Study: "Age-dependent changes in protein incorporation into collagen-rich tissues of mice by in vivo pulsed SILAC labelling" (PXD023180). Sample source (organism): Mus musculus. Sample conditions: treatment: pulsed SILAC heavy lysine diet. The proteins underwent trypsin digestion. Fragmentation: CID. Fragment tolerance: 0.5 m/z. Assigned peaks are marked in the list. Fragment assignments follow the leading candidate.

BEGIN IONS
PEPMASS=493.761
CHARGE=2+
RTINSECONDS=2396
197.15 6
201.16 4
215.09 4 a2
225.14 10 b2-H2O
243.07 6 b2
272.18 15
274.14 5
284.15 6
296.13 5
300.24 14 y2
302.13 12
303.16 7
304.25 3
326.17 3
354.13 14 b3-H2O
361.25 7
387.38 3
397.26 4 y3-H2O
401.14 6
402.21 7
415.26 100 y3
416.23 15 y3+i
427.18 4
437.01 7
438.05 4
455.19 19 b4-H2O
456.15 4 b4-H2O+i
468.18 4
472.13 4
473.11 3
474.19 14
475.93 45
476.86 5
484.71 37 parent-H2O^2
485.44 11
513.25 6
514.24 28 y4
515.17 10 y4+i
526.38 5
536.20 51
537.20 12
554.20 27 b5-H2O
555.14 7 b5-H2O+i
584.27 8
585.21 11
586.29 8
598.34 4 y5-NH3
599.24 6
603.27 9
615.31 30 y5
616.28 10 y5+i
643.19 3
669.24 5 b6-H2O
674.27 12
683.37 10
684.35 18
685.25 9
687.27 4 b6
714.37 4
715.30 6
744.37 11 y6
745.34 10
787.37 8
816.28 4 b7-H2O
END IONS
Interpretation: ELETVDFK[Label:13C(6)]
Conf.: 0.99
Modifications: a heavy SILAC label on K8
Calculated monoisotopic mass: 985.5064 Da
Bond coverage: 5 of 7
From protein: Serpin B5 (Serpinb5, P70124)
Species: Mus musculus
Neutral mass: 985.507 Da